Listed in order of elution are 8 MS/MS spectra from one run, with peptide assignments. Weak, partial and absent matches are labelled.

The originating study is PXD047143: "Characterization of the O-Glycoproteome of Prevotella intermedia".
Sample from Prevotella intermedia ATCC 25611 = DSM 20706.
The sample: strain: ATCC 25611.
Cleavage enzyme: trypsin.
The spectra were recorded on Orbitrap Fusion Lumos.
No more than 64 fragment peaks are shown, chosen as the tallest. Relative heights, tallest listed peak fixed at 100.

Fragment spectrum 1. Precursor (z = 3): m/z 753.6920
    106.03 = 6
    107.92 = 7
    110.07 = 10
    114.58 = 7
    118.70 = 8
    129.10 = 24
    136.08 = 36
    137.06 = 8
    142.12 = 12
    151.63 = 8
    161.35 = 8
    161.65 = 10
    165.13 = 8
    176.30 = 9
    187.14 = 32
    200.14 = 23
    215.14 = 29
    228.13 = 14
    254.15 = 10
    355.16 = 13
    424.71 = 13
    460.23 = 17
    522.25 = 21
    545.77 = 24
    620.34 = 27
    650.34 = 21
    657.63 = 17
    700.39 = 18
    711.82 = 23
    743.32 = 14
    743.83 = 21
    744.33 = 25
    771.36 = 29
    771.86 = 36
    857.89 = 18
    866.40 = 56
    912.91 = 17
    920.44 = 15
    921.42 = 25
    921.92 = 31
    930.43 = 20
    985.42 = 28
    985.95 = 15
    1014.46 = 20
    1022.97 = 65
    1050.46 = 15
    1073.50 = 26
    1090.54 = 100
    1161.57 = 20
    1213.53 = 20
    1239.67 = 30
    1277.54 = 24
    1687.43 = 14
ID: LTGQQW(kyn)GADHAPEVDKNSSSK
Confidence: possible
Peak identities: 1090.54 -> y10, 1022.97 -> y19++, 866.40 -> y16++, 771.86 -> y15++ isotope, 187.14 -> a2, 921.92 -> y17-NH3++, 771.36 -> y15++, 215.14 -> b2, 1073.50 -> y20++, 921.42 -> y17-H2O++, 129.10 -> y1-H2O, 545.77 -> y10++, 522.25 -> y5, 650.34 -> y6, 930.43 -> y17++, 1014.46 -> y19-NH3++, 1161.57 -> y11, 857.89 -> y16-NH3++, 985.95 -> y18-NH3++, 254.15 -> b3-H2O, 110.07 -> Imm-H

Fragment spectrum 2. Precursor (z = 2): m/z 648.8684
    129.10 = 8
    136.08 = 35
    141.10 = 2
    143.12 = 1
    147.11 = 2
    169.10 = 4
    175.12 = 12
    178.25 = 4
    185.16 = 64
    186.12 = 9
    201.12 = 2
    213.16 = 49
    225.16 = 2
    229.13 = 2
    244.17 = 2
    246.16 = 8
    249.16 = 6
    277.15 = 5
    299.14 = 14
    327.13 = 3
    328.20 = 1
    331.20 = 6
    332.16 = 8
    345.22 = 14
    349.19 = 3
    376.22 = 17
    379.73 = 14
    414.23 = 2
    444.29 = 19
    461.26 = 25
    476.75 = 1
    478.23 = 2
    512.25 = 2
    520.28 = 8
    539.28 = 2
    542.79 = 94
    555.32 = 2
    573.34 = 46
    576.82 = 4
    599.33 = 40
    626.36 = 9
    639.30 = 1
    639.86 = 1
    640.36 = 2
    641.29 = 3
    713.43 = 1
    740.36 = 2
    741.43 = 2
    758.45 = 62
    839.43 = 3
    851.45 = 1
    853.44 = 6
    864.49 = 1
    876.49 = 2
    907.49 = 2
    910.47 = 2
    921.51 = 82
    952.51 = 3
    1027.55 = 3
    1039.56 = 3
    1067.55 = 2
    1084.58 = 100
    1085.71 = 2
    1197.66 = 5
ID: VLYYK(cam)EVVAR
Confidence: likely
Peak identities: 1084.58 -> y8, 542.79 -> y8++, 921.51 -> y7, 185.16 -> a2, 758.45 -> y6, 213.16 -> b2, 573.34 -> y5, 599.33 -> y9++, 136.08 -> Imm-Y, 461.26 -> y7++, 444.29 -> y4, 376.22 -> b3, 299.14 -> YY-CO internal, 345.22 -> y3, 379.73 -> y6++, 175.12 -> y1, 246.16 -> y2, 853.44 -> b6, 249.16 -> LY-CO internal, 277.15 -> LY internal, 1197.66 -> y9, 327.13 -> YY internal, 641.29 -> YYK(cam)E internal, 952.51 -> b7, 349.19 -> YK(cam) internal, 1067.55 -> y8-NH3, 640.36 -> precursor-H2O++ isotope, 555.32 -> y5-H2O, 741.43 -> y6-NH3, 414.23 -> K(cam)EV internal, 229.13 -> y2-NH3, 478.23 -> YK(cam)E internal, 539.28 -> b4, 328.20 -> y3-NH3, 639.86 -> precursor-H2O++

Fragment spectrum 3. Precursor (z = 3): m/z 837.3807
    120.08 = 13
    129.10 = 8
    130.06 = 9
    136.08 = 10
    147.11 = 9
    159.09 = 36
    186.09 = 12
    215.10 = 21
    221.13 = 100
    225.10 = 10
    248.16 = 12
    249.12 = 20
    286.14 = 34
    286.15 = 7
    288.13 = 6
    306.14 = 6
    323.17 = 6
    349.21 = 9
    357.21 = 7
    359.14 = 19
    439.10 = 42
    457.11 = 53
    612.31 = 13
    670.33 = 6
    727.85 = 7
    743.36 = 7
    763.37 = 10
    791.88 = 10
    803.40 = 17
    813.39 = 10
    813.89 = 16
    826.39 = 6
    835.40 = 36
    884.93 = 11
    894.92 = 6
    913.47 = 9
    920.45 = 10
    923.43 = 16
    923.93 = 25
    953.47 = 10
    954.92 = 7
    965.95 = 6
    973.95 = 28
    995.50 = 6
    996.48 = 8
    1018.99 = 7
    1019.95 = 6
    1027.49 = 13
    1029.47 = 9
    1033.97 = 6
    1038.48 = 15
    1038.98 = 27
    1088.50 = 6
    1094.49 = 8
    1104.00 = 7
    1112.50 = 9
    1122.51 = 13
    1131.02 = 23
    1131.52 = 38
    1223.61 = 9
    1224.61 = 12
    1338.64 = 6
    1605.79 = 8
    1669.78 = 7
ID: TFGQ(deam)ETGYTWDNRPMFTQTTK
Confidence: possible
Other contenders: TFGQETGYTWDN(deam)RPMFTQTTK (unlikely)
Peak identities for the first candidate: 221.13 -> a2, 1131.52 -> y19++, 159.09 -> Imm-W, 973.95 -> y16++, 1038.98 -> y17++ isotope, 923.93 -> y15++ isotope, 249.12 -> b2, 813.89 -> y13++ isotope, 923.43 -> y15++, 1038.48 -> y17++, 1122.51 -> y19-H2O++, 612.31 -> y10++, 120.08 -> Imm-F, 1224.61 -> y10 isotope, 248.16 -> y2, 953.47 -> y8, 813.39 -> y13++, 136.08 -> Imm-Y, 1223.61 -> y10, 349.21 -> y3, 147.11 -> y1, 1029.47 -> y17-H2O++, 129.10 -> y1-H2O, 1094.49 -> y18-NH3++, 1338.64 -> y11, 894.92 -> y14++, 288.13 -> b3-H2O, 306.14 -> b3

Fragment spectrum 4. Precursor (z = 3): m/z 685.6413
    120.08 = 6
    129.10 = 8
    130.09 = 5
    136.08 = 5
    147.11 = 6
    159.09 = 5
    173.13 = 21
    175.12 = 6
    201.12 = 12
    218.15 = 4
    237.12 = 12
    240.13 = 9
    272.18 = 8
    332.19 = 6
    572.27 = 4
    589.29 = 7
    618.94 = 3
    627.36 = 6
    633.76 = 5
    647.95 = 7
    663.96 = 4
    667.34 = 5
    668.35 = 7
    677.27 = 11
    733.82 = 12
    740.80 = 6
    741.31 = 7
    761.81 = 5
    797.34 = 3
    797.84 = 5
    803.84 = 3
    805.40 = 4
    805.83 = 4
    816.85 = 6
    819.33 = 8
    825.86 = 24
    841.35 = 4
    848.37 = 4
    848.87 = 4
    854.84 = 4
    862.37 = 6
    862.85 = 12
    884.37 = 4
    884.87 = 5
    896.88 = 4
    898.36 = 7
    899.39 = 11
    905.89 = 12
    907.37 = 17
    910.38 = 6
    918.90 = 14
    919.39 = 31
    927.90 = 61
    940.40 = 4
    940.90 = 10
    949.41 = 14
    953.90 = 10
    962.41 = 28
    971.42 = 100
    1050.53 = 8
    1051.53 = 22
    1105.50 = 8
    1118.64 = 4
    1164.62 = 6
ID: LSGFGIAQYQFTDQENAK and a calcium ion in place of two protons (+37.947 Da), position not fixed by the fragments
Confidence: probable
Peak identities: 971.42 -> y17++, 927.90 -> y16++, 919.39 -> y16-NH3++, 962.41 -> y17-H2O++, 825.86 -> y14++, 173.13 -> a2, 918.90 -> y16-H2O++, 201.12 -> b2, 899.39 -> y15++, 240.13 -> b3-H2O, 129.10 -> y1-H2O, 647.95 -> y17+++, 589.29 -> y5, 741.31 -> y12++ isotope, 147.11 -> y1, 816.85 -> y14-H2O++, 740.80 -> y12++, 332.19 -> y3, 120.08 -> Imm-F, 136.08 -> Imm-Y, 797.84 -> y13++ isotope, 130.09 -> y1-NH3, 572.27 -> y5-NH3, 218.15 -> y2, 797.34 -> y13++, 618.94 -> y16+++

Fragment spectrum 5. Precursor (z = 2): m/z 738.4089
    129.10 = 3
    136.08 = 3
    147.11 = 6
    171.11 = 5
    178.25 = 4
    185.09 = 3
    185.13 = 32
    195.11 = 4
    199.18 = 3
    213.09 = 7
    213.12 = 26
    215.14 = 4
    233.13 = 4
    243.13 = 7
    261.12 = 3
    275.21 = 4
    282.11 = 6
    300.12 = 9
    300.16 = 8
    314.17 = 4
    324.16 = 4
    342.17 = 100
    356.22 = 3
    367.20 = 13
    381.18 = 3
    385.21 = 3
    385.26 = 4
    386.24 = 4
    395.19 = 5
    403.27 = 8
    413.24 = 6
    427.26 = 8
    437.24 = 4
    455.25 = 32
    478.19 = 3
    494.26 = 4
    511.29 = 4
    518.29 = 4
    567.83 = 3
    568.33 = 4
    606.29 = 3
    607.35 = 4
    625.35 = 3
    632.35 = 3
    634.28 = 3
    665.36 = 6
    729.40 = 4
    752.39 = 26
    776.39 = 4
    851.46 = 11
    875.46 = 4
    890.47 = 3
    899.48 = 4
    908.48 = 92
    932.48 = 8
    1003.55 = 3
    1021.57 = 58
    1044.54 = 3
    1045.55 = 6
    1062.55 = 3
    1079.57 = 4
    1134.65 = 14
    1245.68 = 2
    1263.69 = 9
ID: (ac)-GLEIIGVSFDQKK
Confidence: likely
Peak identities: 342.17 -> b3, 908.48 -> y8, 1021.57 -> y9, 185.13 -> a2, 455.25 -> b4, 213.12 -> b2, 752.39 -> y6, 1134.65 -> y10, 851.46 -> y7, 1263.69 -> y11, 403.27 -> y3, 427.26 -> a4, 243.13 -> LE internal, 665.36 -> y5, 413.24 -> EIIG internal, 147.11 -> y1, 171.11 -> IG internal, 511.29 -> y9++, 195.11 -> b2-H2O, 215.14 -> LE-CO internal, 607.35 -> b6-H2O, 568.33 -> b5, 385.26 -> y3-H2O, 518.29 -> y4, 324.16 -> b3-H2O, 386.24 -> y3-NH3, 437.24 -> b4-H2O, 275.21 -> y2, 314.17 -> a3, 729.40 -> precursor-H2O++, 632.35 -> y11++, 1003.55 -> y9-H2O, 567.83 -> y10++, 890.47 -> y8-H2O, 356.22 -> LEI internal, 129.10 -> y1-H2O, 625.35 -> b6, 478.19 -> SFDQ internal, 1245.68 -> y11-H2O

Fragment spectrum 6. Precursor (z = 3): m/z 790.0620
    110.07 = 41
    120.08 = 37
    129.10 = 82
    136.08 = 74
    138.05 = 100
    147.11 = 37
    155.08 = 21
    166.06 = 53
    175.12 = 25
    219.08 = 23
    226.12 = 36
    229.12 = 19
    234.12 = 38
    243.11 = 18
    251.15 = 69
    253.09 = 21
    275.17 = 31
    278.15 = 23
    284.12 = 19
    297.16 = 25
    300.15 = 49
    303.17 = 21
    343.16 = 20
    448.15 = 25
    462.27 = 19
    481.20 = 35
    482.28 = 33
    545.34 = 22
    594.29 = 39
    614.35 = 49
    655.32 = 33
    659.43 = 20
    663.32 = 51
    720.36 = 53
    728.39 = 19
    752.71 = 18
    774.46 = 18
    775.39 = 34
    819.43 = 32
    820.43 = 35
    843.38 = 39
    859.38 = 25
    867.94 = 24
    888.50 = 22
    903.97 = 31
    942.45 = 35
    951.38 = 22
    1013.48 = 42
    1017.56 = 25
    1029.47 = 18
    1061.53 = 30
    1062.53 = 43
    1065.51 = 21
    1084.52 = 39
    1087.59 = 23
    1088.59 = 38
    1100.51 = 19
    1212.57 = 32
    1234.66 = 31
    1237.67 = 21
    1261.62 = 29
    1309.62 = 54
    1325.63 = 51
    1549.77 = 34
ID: IHDDIKVEDIQ(deam)NQVEEALMK
Confidence: probable
Peak identities: 129.10 -> y1-H2O, 251.15 -> b2, 720.36 -> y6, 110.07 -> Imm-H, 594.29 -> b5, 147.11 -> y1, 481.20 -> b4, 775.39 -> b13++, 1549.77 -> b13, 819.43 -> y7, 1061.53 -> y9, 278.15 -> y2, 462.27 -> y4

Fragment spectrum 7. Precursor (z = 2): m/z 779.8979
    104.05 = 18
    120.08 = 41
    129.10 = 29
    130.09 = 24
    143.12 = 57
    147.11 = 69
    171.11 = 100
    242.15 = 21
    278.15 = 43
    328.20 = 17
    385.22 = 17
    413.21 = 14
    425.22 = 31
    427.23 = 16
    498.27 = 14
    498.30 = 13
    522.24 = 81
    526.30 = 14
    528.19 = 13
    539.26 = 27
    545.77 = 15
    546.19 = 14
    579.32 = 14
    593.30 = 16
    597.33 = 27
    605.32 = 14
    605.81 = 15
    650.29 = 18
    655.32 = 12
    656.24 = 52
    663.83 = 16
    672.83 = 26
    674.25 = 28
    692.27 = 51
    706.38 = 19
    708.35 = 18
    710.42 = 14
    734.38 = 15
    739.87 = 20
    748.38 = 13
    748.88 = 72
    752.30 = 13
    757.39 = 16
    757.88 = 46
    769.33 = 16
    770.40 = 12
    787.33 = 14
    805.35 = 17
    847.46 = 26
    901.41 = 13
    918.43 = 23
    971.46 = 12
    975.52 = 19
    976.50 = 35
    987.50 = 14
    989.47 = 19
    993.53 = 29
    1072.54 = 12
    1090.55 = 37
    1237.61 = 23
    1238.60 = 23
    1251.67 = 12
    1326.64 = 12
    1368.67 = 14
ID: VAAGTGIALLENFMK with an aluminium ion in place of three protons (+23.958 Da) (unlocalised)
Confidence: probable
Peak identities: 171.11 -> b2, 522.24 -> y4-NH3, 147.11 -> y1, 143.12 -> a2, 692.27 -> y5, 278.15 -> y2, 120.08 -> Imm-F, 425.22 -> y3, 129.10 -> y1-H2O, 674.25 -> y5-H2O, 539.26 -> y4, 130.09 -> y1-NH3, 918.43 -> y7, 242.15 -> b3, 989.47 -> y8, 104.05 -> Imm-M, 805.35 -> y6, 787.33 -> y6-H2O, 901.41 -> y7-NH3, 971.46 -> y8-H2O

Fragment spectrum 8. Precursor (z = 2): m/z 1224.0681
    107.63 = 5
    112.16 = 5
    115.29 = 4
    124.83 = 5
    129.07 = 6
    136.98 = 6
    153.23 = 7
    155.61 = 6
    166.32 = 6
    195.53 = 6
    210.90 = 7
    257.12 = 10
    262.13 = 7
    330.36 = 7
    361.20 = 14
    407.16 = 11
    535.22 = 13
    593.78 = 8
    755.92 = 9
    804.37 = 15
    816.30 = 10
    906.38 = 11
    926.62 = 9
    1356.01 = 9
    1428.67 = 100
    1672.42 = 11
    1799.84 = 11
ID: GAQYDIEEIPAELVDEANEWR
Confidence: probable
Peak identities: 1428.67 -> y12, 804.37 -> y6, 361.20 -> y2, 535.22 -> b5, 906.38 -> b8, 1799.84 -> y15, 407.16 -> QYD internal, 257.12 -> b3, 129.07 -> b2